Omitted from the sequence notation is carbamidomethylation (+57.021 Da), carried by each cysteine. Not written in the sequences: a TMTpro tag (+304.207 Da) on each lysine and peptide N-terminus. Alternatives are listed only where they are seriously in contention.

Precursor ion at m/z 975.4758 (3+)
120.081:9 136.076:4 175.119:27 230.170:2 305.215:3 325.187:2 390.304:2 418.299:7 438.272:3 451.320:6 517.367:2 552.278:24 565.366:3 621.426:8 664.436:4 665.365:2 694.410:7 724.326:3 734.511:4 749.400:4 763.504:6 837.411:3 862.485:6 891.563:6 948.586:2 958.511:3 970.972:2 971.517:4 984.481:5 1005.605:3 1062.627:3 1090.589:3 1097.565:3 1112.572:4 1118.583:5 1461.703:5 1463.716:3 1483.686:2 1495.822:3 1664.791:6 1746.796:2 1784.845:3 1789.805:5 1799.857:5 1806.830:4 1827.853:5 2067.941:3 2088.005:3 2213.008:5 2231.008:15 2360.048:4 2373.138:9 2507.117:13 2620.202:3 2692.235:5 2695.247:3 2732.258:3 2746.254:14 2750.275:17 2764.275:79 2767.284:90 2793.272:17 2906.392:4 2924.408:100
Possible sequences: {"LFEYGGFPPESNYLFLGDYVDR and a sodium ion in place of a proton (+21.982 Da), position not fixed by the fragments": "90%"}
Matched peaks:
y1: 175.119
y4: 552.278
y6: 724.326
y7: 837.411
y8: 984.481
y9: 1097.565
y12: 1461.703
y15: 1806.830
y18: 2067.941
y19: 2231.008
y20: 2360.048
y21: 2507.117
b1: 418.299
b2: 565.366
b3: 694.410
b6: 971.517
b7: 1118.583
b10: 1463.716
b12: 1664.791
b13: 1827.853
b15: 2088.005
b18: 2373.138
b21: 2750.275
y15-NH3: 1789.805
y19-H2O: 2213.008
a1: 390.304
a7: 1090.589
a13: 1799.857
precursor: 2924.408
immonium F: 120.081
immonium Y: 136.076
intact tag: 305.215

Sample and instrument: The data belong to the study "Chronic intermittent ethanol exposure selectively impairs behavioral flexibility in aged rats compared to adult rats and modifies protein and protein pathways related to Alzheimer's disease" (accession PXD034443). Organism of origin: Rattus norvegicus. Experimental condition: material: hippocampus; time: aged (70 weeks old at start); tmt mix: ethanol gavage and water gavage rats; fraction: 6. Protein cleavage by trypsin. Source instrument: Q Exactive HF.